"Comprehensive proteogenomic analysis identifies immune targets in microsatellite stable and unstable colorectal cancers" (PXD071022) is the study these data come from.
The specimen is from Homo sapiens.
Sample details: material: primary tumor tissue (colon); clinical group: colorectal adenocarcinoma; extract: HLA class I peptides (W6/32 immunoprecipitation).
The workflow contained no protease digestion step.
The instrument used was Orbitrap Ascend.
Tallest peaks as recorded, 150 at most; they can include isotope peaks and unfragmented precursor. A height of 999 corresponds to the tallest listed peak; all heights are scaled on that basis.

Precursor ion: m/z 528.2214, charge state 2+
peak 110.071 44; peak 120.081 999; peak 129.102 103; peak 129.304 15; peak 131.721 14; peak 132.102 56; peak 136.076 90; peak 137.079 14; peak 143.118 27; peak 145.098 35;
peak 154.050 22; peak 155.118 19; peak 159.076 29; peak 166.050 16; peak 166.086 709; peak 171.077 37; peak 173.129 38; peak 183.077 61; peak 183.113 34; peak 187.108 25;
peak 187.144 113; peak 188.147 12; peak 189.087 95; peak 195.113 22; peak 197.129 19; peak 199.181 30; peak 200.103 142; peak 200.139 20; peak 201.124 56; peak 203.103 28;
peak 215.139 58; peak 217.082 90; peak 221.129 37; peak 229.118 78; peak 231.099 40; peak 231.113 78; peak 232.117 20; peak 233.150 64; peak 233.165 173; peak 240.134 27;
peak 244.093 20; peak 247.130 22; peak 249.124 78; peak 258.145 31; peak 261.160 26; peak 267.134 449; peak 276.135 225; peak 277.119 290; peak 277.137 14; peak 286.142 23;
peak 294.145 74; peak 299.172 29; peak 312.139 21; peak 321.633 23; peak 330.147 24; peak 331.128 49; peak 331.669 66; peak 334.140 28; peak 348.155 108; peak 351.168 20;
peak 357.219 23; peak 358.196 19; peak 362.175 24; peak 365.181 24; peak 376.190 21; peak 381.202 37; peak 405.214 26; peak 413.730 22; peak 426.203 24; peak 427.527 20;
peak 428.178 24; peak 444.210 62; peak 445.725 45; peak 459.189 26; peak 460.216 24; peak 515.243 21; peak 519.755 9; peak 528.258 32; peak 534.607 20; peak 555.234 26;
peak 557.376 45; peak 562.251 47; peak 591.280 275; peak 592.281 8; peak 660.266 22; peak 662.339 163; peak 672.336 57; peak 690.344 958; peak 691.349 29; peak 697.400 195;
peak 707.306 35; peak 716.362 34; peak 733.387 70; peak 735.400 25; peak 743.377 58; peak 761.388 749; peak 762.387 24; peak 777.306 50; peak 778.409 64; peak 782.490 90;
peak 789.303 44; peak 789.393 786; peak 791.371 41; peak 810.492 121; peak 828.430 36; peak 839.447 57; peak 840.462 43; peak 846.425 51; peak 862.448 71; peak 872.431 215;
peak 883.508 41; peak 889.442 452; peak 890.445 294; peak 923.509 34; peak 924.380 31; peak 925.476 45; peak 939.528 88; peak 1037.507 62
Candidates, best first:
- SENPMTETF: 99%
Modified residues: none; Molecular formula: C44H66N10O18S; Matched intensity: 24%; Backbone bonds with an ion: 6 of 8; From protein: Terminal nucleotidyltransferase 5A (TENT5A, Q96IP4); Protein positions: 247-255; Protein's organism: Homo sapiens; Stretches of unproven order: S1-E2, M5-T6
Fragment ions: F immonium (120.081), y1 (166.086), a2 (189.087), b2 (217.082), y2-H2O (249.124), y2 (267.134), int(PMT-H2O) (312.139), int(PMT) (330.147), b3 (331.128), b4 (428.178), int(PMTE) (459.189), b6 (660.266), y6-H2O (707.306), b7 (789.303)
Probably mixed in: KEGEFVAQF [z=2] - b2 (258.145), y2 (294.145), y3 (365.181), b4 (444.210), b5 (591.280), b6 (690.344), b7 (761.388), b8 (889.442)